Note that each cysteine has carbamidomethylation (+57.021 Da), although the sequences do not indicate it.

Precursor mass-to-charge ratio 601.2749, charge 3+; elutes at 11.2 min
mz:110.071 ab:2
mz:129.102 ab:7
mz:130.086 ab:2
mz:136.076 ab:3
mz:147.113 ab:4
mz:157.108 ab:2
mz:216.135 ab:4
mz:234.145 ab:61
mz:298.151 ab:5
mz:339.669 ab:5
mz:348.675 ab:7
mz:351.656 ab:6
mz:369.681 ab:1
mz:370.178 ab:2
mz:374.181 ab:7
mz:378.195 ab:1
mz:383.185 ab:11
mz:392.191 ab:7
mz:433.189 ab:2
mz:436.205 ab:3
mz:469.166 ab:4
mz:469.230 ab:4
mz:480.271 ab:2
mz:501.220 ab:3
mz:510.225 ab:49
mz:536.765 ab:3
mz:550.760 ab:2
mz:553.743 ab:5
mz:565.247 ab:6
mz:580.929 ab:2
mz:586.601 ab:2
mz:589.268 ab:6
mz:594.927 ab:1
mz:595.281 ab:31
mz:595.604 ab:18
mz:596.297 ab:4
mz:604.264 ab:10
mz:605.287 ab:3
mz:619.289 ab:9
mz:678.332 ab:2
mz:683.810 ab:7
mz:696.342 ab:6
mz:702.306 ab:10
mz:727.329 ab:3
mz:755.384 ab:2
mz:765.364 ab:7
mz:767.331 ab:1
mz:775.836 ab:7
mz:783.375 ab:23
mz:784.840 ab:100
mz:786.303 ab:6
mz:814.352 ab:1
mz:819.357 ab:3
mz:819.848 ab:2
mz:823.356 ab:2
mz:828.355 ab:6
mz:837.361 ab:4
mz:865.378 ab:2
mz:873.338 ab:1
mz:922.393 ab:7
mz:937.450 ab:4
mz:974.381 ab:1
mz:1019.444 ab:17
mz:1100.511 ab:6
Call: RHSVDTSPGYHESDSK (99%)
PTMs: none
Calculated monoisotopic mass: 1800.8027 Da
Mass error: +0.1 ppm
Explained intensity: 85%
Observed mass: 1800.803 Da
Fragment annotation:
110.071,imm(H)
129.102,y1-H2O
130.086,y1-NH3
136.076,imm(Y)
147.113,y1
216.135,y2-H2O
234.145,y2
298.151,b5++
339.669,b6-H2O++
348.675,b6++
351.656,y6++
383.185,b7-H2O++
392.191,b7++
433.189,y7++
436.205,y4
469.166,int(HESD)
469.230,b9++
480.271,b4
501.220,y9-H2O++
510.225,y9++
550.760,b10++
553.743,y10++
565.247,y5
595.604,parent-NH3+++
604.264,y11++
619.289,b11++
678.332,b6-H2O
683.810,b12++
696.342,b6
702.306,y6
727.329,b13++
755.384,a7
765.364,b7-H2O
775.836,b14-H2O++
783.375,b7
784.840,b14++
814.352,y15-H2O++
819.357,b15-H2O++
819.848,b15-NH3++
823.356,y15++
828.355,b15++
922.393,y8
937.450,b9
1019.444,y9
1100.511,b10

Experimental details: Experimental condition: run type: standard. For these spectra the fragmentation method was HCD. The peptides are synthetic standards.